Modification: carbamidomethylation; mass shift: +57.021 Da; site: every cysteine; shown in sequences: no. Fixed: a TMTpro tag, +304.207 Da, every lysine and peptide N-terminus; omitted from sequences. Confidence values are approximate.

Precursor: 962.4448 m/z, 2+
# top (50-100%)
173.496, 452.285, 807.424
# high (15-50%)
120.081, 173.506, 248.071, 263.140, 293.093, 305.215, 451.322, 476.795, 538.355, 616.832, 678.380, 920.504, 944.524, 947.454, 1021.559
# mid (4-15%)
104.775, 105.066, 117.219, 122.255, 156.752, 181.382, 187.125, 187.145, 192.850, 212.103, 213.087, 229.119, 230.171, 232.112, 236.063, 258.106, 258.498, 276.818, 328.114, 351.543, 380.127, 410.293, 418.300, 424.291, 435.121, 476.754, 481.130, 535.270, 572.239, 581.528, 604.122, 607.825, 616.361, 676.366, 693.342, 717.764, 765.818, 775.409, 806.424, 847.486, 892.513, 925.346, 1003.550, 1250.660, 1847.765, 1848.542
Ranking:
#1 FPEELTQTFM(ox)SCN - 0.99
PTMs: oxidation on M10
Theoretical neutral mass: 1922.8715 Da
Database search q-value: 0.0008
Protein match: Elongation factor 1-gamma (Eef1g, Q9D8N0)
Peptide ends: one end was not made by the enzyme
Fragment assignments:
293.093 y2
380.127 y3
452.285 b1
678.380 b3
807.424 b4
920.504 b5
1021.559 b6
1250.660 b8
1003.550 b6-H2O
424.291 a1
892.513 a5
120.081 imm(F)
305.215 cleaved tag

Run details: Origin (species): Mus musculus. Proteins were subjected to digestion with trypsin. Recorded with HCD fragmentation (instrument: Orbitrap Fusion).